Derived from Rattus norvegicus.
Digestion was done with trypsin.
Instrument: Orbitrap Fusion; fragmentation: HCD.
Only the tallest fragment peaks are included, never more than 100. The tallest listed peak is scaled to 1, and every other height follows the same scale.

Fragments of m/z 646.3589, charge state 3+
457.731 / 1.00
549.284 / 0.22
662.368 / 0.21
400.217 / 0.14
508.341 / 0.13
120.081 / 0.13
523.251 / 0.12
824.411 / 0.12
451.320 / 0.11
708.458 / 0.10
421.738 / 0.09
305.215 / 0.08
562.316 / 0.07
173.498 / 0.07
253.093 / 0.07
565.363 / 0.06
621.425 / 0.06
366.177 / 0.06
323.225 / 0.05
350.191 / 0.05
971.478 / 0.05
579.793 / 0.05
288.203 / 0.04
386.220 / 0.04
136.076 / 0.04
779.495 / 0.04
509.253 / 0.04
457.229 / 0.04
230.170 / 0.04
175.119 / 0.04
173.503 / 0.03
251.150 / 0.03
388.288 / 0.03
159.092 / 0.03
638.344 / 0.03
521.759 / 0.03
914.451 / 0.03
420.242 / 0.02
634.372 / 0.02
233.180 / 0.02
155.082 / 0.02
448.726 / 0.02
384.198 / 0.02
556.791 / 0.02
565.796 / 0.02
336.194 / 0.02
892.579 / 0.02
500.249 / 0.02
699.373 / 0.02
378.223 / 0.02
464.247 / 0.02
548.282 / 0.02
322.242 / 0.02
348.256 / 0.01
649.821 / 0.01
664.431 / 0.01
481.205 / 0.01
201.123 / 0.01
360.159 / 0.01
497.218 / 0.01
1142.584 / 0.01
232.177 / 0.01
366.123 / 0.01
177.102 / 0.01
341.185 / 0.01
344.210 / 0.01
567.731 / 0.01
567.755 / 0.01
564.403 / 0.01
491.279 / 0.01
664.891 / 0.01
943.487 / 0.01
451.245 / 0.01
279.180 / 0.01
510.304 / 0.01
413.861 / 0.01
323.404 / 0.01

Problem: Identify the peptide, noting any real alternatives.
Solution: {"(+304.21)-EDLHDMLASLGK(+304.21)": "98%"}

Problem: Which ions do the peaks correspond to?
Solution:
- y_1, 451.320
- y_2, 508.341
- y_3, 621.425
- y_4, 708.458
- y_5, 779.495
- y_6, 892.579
- b_2, 549.284
- b_3, 662.368
- b_4^2, 400.217
- b_5, 914.451
- b_5^2, 457.731
- b_6^2, 523.251
- b_7^2, 579.793
- b_5-H2O^2, 448.726
- b_9-H2O^2, 649.821
- a_3, 634.372
- int(SL), 201.123
- int(LH), 251.150
- int(HD), 253.093
- int(DML), 360.159
- int(DLH), 366.177
- int(DLHD), 481.205
- int(LHDM), 497.218
- intact tag, 305.215